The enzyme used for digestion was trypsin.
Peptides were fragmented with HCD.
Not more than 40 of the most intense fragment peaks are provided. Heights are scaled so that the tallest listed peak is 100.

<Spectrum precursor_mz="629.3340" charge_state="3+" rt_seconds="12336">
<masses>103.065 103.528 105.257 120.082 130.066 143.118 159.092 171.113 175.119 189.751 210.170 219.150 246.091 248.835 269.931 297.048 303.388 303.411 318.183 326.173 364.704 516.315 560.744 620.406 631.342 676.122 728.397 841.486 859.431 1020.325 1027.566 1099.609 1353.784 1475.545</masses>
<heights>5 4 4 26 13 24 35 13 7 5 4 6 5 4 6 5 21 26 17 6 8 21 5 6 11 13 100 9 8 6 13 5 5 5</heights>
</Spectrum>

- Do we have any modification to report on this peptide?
  No, none to report.

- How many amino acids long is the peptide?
  Its length is 17 residues.

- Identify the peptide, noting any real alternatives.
  1) AVFVGDAQAWIPDLVER (prob. 0.99)

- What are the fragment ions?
  120.082 = immonium F; 143.118 = a_2; 159.092 = immonium W; 171.113 = b_2; 175.119 = y_1; 318.183 = b_3; 326.173 = IPD internal; 364.704 = y_6^2; 516.315 = y_4; 631.342 = y_5; 728.397 = y_6; 841.486 = y_7; 859.431 = b_9; 1027.566 = y_8

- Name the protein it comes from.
  Probable methylmalonate-semialdehyde/malonate-semialdehyde dehydrogenase [acylating], mitochondrial (CG17896, Q7KW39), residues 309 to 325; number of other genes with the same peptide: 2.

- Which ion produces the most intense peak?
  The ion y_6 gives the peak at m/z 728.397; it corresponds to the last 6 residues (PDLVER), charge 1+.

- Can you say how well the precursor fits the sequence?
  Theory gives m/z 629.3317; the error is then +3.6 ppm.

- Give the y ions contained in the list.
  y1, y4, y5, y6, y7 and y8.